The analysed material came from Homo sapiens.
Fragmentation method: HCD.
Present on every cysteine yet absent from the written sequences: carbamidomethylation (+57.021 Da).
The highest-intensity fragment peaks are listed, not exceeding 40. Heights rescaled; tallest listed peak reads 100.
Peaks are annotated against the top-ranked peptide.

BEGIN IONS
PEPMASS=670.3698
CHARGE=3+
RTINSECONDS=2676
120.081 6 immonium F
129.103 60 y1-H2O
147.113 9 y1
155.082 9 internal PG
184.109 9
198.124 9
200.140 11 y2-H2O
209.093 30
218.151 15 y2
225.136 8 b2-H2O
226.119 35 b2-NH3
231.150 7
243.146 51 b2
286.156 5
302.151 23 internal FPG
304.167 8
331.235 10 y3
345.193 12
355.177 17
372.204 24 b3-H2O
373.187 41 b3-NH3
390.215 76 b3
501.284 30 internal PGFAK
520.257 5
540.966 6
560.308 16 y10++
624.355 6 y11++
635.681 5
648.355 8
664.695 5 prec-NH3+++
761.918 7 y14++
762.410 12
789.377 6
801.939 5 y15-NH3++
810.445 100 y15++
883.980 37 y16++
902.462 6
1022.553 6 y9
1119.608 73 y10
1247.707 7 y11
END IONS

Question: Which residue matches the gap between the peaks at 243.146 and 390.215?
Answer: The match is phenylalanine (F): gap 147.069, residue mass 147.068.

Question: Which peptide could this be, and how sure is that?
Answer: NKFPGFAKPGTEQYLLAK 0.99